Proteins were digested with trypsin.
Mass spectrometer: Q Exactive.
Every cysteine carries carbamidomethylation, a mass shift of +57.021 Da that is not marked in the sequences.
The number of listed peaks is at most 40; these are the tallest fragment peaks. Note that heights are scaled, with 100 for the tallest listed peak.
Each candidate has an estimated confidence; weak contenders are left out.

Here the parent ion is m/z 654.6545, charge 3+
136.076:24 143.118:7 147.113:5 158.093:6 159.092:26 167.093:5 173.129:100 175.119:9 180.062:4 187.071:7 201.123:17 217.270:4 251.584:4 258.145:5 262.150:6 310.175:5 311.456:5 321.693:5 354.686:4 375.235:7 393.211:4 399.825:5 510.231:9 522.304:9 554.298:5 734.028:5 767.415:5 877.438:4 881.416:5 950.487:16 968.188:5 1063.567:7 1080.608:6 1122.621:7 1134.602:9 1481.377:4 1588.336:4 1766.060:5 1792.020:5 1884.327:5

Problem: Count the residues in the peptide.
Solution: Its length is 16 residues.

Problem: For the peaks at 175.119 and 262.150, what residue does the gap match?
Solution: Peak-to-peak difference 87.031; matches serine (S), residue mass 87.032.

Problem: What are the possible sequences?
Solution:
#1 TVGCWSHALQNWFISR, 0.99

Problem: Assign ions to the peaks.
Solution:
y1: 175.12
y2: 262.15
y3: 375.24
y4: 522.30
y7: 950.49
y8: 1063.57
y9: 1134.60
y14++: 881.42
b2: 201.12
b3: 258.15
y1-NH3: 158.09
a2: 173.13
Imm-W: 159.09

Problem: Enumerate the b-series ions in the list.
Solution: b2 and b3.

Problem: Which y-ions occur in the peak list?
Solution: y1, y2, y3, y4, y7, y8, y9 and y14.